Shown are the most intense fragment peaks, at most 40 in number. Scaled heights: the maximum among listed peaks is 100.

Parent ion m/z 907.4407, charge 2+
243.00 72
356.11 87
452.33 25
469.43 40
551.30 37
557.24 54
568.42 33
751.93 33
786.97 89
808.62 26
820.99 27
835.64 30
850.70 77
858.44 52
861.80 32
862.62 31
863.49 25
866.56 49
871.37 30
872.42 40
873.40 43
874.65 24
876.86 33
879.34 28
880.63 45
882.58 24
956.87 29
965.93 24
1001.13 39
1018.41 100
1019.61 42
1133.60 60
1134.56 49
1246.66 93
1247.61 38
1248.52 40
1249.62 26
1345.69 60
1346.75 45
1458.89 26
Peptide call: (cam)-GQLLVLDC(cam)WDHC(cam)IK (confidence 60%); else anything else (confidence 40%)
Precursor neutral mass: 1812.867 Da
Marked peaks:
243.00 72 b2
356.11 87 b3
452.33 25 b4-NH3
469.43 40 b4
551.30 37 b5-NH3
557.24 54 y4
568.42 33 b5
751.93 33 none
786.97 89 none
808.62 26 none
820.99 27 none
835.64 30 none
850.70 77 y13++
858.44 52 y6
861.80 32 none
862.62 31 none
863.49 25 none
866.56 49 none
871.37 30 none
872.42 40 none
873.40 43 none
874.65 24 none
876.86 33 none
879.34 28 none
880.63 45 none
882.58 24 none
956.87 29 none
965.93 24 none
1001.13 39 none
1018.41 100 y7
1019.61 42 none
1133.60 60 y8
1134.56 49 y8 isotope
1246.66 93 y9
1247.61 38 y9 isotope
1248.52 40 none
1249.62 26 none
1345.69 60 y10
1346.75 45 y10 isotope
1458.89 26 y11

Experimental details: The material is from Homo sapiens. Sample conditions: strain: 38HK (HPV38 E6/E7-transformed keratinocytes); material: nuclear protein extract; extract: tandem affinity purification (IgG then calmodulin). The proteins underwent trypsin digestion. Setup: LTQ Orbitrap Elite, CID. Fragment m/z values are accurate only to about 0.5.